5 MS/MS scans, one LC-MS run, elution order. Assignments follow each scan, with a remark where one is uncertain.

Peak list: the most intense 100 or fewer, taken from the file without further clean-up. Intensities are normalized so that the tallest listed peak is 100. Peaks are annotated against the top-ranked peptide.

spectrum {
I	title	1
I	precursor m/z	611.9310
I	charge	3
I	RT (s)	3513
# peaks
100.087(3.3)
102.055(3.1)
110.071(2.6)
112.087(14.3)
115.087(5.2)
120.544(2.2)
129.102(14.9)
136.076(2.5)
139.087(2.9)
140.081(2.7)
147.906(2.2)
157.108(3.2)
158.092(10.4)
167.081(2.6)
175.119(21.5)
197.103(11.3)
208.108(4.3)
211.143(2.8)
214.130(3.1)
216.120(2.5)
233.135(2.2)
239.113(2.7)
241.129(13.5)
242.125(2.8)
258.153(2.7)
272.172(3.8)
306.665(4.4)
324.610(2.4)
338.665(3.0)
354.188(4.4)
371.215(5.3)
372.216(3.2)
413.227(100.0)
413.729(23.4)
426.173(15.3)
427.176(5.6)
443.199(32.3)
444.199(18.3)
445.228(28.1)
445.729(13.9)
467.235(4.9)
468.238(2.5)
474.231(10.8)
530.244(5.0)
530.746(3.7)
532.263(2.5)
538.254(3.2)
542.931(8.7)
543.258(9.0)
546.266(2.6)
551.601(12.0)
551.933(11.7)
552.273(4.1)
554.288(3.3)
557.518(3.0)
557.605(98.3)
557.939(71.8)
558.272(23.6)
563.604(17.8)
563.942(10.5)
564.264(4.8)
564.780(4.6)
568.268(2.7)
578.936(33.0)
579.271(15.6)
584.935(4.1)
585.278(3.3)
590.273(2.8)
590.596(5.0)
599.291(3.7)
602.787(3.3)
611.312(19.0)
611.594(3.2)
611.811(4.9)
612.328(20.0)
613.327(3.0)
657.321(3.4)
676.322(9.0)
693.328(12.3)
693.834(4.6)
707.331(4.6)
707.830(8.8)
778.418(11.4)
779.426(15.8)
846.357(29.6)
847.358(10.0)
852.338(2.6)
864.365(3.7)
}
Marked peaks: 112.087 = immonium R-NH3 | 157.108 = y1-H2O | 158.092 = y1-NH3 | 175.119 = y1 | 241.129 = b2-NH3 | 258.153 = b2 | 306.665 = y5-CH4SO(2+) | 338.665 = y5(2+) | 413.227 = y7-CH4SO(2+) | 413.729 = y7-CH4SO(2+) iso1 | 445.228 = y7(2+) | 445.729 = y7(2+) iso1 | 474.231 = b4 | 530.244 = b10-H3PO4(2+) | 530.746 = b10-H3PO4(2+) iso1 | 578.936 = precursor-H3PO4(3+) | 579.271 = precursor-H3PO4(3+) iso1 | 611.594 = precursor(3+) | 612.328 = y5-CH4SO | 613.327 = y5-CH4SO iso1 | 676.322 = y5 | 707.331 = b13-H3PO4(2+) | 707.830 = b13-H3PO4(2+) iso1 | 846.357 = b8-H3PO4 | 847.358 = b8-H3PO4 iso1
Candidate peptides:
  TRTDS[+79.9663]TSDGRPAWM[+15.9949]R at M+1 (70%)
  TRTDSTS[+79.9663]DGRPAWM[+15.9949]R at M+1 (10%)
  TRTDST[+79.9663]SDGRPAWM[+15.9949]R at M+1 (10%)
The fragments leave the site open.
Neutral mass: 1832.771 Da (M+1 peak)

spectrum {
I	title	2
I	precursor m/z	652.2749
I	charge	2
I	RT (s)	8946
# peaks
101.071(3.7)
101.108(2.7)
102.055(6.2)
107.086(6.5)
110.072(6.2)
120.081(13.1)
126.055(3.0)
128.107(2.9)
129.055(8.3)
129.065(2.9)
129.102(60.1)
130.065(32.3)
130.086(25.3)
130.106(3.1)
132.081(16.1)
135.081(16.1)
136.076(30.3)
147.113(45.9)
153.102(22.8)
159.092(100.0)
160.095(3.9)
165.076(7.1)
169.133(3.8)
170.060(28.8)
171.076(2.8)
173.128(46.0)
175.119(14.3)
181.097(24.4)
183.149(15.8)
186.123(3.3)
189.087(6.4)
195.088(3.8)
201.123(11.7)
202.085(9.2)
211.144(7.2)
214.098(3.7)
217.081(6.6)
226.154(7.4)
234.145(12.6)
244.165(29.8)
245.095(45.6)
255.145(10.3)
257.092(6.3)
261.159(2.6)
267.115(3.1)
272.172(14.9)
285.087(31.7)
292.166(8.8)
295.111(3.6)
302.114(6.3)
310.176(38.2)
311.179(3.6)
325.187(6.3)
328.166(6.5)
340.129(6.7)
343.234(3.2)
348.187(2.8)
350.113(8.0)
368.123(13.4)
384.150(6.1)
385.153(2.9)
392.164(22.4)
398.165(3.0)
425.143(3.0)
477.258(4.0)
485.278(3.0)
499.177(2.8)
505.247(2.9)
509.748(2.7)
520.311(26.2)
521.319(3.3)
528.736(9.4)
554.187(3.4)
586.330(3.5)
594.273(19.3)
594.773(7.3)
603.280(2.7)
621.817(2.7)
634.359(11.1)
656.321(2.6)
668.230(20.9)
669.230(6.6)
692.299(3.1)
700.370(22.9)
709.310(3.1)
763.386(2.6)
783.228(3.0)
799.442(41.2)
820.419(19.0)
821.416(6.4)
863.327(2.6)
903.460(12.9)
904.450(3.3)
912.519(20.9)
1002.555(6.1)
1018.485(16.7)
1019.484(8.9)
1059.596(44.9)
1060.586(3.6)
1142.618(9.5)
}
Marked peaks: 101.108 = immonium K | 102.055 = immonium E | 129.102 = y1-H2O | 130.086 = y1-NH3 | 130.106 = y1-H2O iso1 | 136.076 = immonium Y | 147.113 = y1 | 159.092 = immonium W | 160.095 = immonium W iso1 | 292.166 = y2-H2O | 302.114 = b2 | 310.176 = y2 | 311.179 = y2 iso1 | 325.187 = internal NPI | 398.165 = internal GENP | 509.748 = y9-H3PO4(2+) | 520.311 = y4 | 521.319 = y4 iso1 | 634.359 = y5 | 783.228 = b6 | 820.419 = y7 | 821.416 = y7 iso1 | 903.460 = y8-H3PO4 | 1018.485 = y9-H3PO4 | 1019.484 = y9-H3PO4 iso1
Candidate peptides:
  WDT[+79.9663]GENPIYK at M+1 (99%)
PTMs: phosphorylation on T3; Matched intensity: 35%; Backbone bonds with an ion: 6 of 9; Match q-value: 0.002; Neutral mass: 1302.535 Da (M+1 peak); Order taken from the database: W1-D2, G4-E5, P7-I8

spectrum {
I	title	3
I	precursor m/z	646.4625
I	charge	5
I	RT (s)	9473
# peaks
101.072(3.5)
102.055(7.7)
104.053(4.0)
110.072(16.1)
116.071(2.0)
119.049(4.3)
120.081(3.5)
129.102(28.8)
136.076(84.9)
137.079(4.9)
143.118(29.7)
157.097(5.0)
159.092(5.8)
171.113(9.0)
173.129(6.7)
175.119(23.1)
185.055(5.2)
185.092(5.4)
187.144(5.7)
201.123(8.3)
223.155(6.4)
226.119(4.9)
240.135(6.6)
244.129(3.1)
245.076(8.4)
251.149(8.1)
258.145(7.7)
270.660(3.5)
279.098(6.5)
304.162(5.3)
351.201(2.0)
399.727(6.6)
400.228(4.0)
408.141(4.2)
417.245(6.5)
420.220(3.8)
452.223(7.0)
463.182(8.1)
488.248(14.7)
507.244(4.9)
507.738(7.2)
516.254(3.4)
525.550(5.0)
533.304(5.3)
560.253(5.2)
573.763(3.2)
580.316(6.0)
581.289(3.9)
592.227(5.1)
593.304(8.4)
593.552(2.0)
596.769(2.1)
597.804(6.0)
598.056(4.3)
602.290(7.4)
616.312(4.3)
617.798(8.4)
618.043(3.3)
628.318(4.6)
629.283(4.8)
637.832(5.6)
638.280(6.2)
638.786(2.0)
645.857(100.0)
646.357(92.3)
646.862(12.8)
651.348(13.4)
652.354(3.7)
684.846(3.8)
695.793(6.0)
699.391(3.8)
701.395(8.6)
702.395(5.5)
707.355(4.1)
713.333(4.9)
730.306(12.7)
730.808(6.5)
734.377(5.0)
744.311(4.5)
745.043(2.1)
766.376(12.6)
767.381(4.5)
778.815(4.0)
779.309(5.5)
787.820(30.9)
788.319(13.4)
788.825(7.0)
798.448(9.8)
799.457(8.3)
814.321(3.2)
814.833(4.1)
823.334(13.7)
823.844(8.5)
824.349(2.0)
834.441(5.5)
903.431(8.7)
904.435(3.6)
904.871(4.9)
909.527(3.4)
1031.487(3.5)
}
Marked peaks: 101.072 = immonium Q | 102.055 = immonium E | 104.053 = immonium M | 110.072 = immonium H | 136.076 = immonium Y | 137.079 = immonium Y iso1 | 143.118 = a2 | 157.097 = internal PS-CO | 171.113 = b2 | 175.119 = y1 | 185.092 = internal PS | 240.135 = internal KE-H2O | 245.076 = internal DE | 258.145 = internal KE | 279.098 = internal YD | 304.162 = y2 | 408.141 = internal YDE | 417.245 = y3 | 452.223 = y7(2+) | 463.182 = internal PSYD | 507.244 = y8-H2O(2+) | 507.738 = y8-NH3(2+) | 516.254 = y8(2+) | 573.763 = y9(2+) | 580.316 = y4 | 592.227 = internal PSYDE | 596.769 = b11(2+) | 616.312 = b6 | 629.283 = y10-H2O(2+) | 638.280 = y10(2+) | 638.786 = y10(2+) iso1 | 651.348 = y5 | 652.354 = y5 iso1 | 695.793 = y11(2+) | 713.333 = b7-NH3 | 730.306 = y12-H3PO4(2+) | 730.808 = y12-H3PO4(2+) iso1 | 766.376 = y6 | 767.381 = y6 iso1 | 779.309 = y12(2+) | 787.820 = y13-H3PO4(2+) | 788.319 = y13-H3PO4(2+) iso1 | 788.825 = y13-H3PO4(2+) iso2 | 823.334 = y14-H3PO4(2+) | 903.431 = y7 | 904.435 = y7 iso1 | 904.871 = y15-H3PO4(2+) | 1031.487 = y8
Candidate peptides:
  GLKEGMNPSYDEYADS[+79.9663]DEDQHDAYLER at M+1 (95%)
PTMs: phosphorylation on S16; Matched intensity: 48%; Backbone bonds with an ion: 15 of 26; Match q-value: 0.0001; Neutral mass: 3227.276 Da (M+1 peak); Order taken from the database: G1-L2, K3-M6, N7-D11, E12-D15

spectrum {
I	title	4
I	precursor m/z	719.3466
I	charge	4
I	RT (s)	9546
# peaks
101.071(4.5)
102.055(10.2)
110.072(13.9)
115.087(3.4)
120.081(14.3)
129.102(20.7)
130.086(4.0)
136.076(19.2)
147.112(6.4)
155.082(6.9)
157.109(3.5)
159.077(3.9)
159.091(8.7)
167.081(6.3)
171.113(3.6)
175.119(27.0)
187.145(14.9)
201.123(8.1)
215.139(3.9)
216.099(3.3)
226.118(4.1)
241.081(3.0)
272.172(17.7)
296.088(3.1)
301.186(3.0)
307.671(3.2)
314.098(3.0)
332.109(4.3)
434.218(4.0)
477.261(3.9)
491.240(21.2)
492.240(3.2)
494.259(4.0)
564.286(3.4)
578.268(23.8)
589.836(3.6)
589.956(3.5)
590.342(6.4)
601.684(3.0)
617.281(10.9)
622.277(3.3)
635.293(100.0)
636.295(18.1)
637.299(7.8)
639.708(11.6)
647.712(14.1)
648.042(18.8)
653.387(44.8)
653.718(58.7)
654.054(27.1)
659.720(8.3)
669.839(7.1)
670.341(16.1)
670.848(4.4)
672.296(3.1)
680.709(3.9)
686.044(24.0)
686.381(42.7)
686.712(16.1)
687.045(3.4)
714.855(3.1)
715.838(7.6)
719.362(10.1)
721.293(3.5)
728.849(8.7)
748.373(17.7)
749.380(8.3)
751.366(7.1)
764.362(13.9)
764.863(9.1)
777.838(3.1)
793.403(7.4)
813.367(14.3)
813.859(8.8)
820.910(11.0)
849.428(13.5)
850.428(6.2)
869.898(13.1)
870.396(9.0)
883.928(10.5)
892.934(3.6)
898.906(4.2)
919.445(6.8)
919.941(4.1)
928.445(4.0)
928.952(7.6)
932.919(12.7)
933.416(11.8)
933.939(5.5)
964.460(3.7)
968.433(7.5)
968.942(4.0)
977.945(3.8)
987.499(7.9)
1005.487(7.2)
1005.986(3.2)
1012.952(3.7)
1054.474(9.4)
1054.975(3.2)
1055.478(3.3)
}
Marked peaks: 101.071 = immonium Q | 110.072 = immonium H | 157.109 = y1-H2O | 175.119 = y1 | 201.123 = a2 | 216.099 = internal GSA | 434.218 = y4 | 491.240 = y5 | 492.240 = y5 iso1 | 578.268 = y6 | 617.281 = y7-H2O | 635.293 = y7 | 636.295 = y7 iso1 | 637.299 = y7 iso2 | 721.293 = b14(2+) | 728.849 = b15-H3PO4(2+) | 748.373 = y8 | 749.380 = y8 iso1 | 764.362 = b16-H3PO4(2+) | 764.863 = b16-H3PO4(2+) iso1 | 777.838 = b15(2+) | 820.910 = b17-H3PO4(2+) | 849.428 = y9 | 850.428 = y9 iso1 | 869.898 = b17(2+) | 870.396 = b17(2+) iso1 | 892.934 = b19-H3PO4(2+) | 932.919 = b19-H2O(2+) | 933.416 = b19-H2O(2+) iso1 | 968.433 = b20-H2O(2+) | 968.942 = b20-H2O(2+) iso1 | 1054.474 = b22-H2O(2+) | 1054.975 = b22-H2O(2+) iso1 | 1055.478 = b22-H2O(2+) iso2
Candidate peptides:
  LDDS[+79.9663]PRGPGQGSGHLAIGSAATLGSGGMAR at M+1 (80%)
  LDDSPRGPGQGS[+79.9663]GHLAIGSAATLGSGGMAR at M+1 (10%)
The fragments leave the site open.
Neutral mass: 2873.357 Da (M+1 peak)

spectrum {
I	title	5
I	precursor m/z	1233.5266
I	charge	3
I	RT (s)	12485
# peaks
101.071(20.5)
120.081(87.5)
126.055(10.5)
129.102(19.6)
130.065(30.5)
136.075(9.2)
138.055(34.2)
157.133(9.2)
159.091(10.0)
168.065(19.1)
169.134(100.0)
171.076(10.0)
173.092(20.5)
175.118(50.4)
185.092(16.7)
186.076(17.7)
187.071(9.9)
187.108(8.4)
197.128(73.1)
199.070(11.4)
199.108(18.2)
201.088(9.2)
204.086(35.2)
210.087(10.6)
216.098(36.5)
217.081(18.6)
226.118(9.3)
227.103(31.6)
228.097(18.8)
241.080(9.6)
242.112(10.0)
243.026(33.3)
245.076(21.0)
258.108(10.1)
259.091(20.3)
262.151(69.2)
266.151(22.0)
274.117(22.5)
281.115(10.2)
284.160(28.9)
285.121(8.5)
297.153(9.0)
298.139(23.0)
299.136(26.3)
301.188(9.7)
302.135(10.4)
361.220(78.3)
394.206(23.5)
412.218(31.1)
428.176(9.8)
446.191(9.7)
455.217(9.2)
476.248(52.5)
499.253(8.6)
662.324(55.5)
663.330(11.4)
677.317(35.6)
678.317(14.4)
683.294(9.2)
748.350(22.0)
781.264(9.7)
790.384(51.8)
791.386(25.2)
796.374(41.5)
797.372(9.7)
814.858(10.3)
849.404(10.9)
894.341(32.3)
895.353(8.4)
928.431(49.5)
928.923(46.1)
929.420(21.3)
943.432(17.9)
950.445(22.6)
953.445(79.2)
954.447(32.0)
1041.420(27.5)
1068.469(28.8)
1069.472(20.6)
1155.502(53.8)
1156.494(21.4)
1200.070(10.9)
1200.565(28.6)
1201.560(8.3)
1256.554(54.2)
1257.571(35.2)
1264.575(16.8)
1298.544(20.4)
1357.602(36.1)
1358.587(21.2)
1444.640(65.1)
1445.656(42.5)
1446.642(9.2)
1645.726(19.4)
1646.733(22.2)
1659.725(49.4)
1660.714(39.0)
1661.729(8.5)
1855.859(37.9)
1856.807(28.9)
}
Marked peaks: 101.071 = immonium Q | 120.081 = immonium F | 136.075 = immonium Y | 159.091 = immonium W | 169.134 = internal PV-CO | 173.092 = internal TA | 175.118 = y1 | 187.108 = internal VS | 197.128 = internal PV | 199.108 = internal EP-CO | 201.088 = internal AE | 216.098 = internal SQ | 227.103 = internal EP | 262.151 = y2 | 266.151 = internal PVS-H2O | 274.117 = b2 | 284.160 = internal PVS | 298.139 = internal AEP | 302.135 = internal TAE | 361.220 = y3 | 412.218 = internal PVSQ | 476.248 = y4 | 499.253 = internal PVSQS | 662.324 = y5 | 663.330 = y5 iso1 | 781.264 = b6-H3PO4 | 790.384 = y6 | 791.386 = y6 iso1 | 894.341 = b7-H3PO4 | 928.431 = y16(2+) | 953.445 = y7 | 954.447 = y7 iso1 | 1041.420 = b8-H3PO4 | 1068.469 = y8 | 1069.472 = y8 iso1 | 1155.502 = y9 | 1256.554 = y10 | 1298.544 = b11-H3PO4 | 1357.602 = y11 | 1444.640 = y12 | 1445.656 = y12 iso1 | 1659.725 = y14 | 1855.859 = y16
Candidate peptides:
  SWS[+79.9663]DRS[+79.9663]IFSGIGSTAEPVSQSTTSDYQWDVSR at M+2 (85%)
  S[+79.9663]WSDRS[+79.9663]IFSGIGSTAEPVSQSTTSDYQWDVSR at M+2 (5%)
The fragments leave the site open.
PTMs: phosphorylation on S3 and phosphorylation on S6; Matched intensity: 61%; Backbone bonds with an ion: 15 of 31; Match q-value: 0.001; Neutral mass: 3697.558 Da (M+2 peak); Order taken from the database: S1-W2, S3-E16, P17-V18, S19-Q20

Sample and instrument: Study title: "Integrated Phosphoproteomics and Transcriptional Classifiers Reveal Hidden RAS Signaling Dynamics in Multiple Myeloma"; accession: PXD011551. Biological source: Homo sapiens. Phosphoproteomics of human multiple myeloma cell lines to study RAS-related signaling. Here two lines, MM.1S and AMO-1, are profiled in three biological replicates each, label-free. The protein sample was treated with trypsin for digestion. MS2 spectra: HCD, acquired on Q Exactive Plus.